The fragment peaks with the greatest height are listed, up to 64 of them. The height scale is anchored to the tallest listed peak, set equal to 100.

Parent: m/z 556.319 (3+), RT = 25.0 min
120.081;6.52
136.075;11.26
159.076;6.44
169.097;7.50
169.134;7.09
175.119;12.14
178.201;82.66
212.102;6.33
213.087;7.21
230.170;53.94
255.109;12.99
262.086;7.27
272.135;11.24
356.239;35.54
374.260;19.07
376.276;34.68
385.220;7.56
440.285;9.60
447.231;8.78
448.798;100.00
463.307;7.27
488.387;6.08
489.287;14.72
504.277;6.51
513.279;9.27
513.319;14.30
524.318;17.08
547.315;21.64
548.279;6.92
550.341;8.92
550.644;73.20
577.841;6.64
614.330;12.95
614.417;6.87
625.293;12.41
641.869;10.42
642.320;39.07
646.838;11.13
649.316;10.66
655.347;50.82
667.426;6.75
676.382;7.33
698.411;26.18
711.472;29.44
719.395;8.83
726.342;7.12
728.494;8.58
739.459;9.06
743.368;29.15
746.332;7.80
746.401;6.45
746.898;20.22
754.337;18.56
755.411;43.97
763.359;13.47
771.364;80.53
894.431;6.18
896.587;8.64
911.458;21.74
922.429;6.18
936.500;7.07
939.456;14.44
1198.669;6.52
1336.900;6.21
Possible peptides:
1) RDLQEEPAPVRK[TMT6plex]: 0.99
Modified residues: a TMT 6/10/11-plex tag on K12
Chemical formula: C69[13C]4H124N21[15N]O22
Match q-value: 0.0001
From protein: Leucine-rich PPR motif-containing protein, mitochondrial (Lrpprc, Q6PB66)
Protein positions: 66-77
Species: Mus musculus
Neutral mass: 1665.935 Da
Residues the ladder does not order: R1-D2, P7-A8, P9-R11
Fragment ions:
- 448.798: y6++
- 771.364: b6
- 550.644: prec-NH3+++
- 230.170: whole tag
- 642.320: b5
- 356.239: y4-NH3++
- 376.276: y1
- 711.472: y4-NH3
- 743.368: a6
- 698.411: y10++
- 911.458: a8
- 754.337: b6-NH3
- 939.456: b8
- 513.319: y7++
- 255.109: b2-NH3
- 614.330: a5
- 625.293: b5-NH3
- 272.135: b2
- 641.869: y9++
- 440.285: y6-NH3++
- 513.279: b4
- 896.587: y6
- 728.494: y4
- 385.220: b3
- 169.097: internal PA
- 614.417: y3-NH3
- 577.841: y8++
- 922.429: b8-NH3

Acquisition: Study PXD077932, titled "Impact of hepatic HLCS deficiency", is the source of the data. Material from Mus musculus was analysed. Recorded for this sample: run type: fraction series; material: liver; genotype: Hlcs floxed; time: 24 h fasted; tmt mix: eGFP-injected control and iCre-injected Hlcs liver knockout; fraction: 5. The peptides come from proteins digested with trypsin. Fragmentation was carried out by HCD, with Orbitrap Fusion Lumos as the instrument.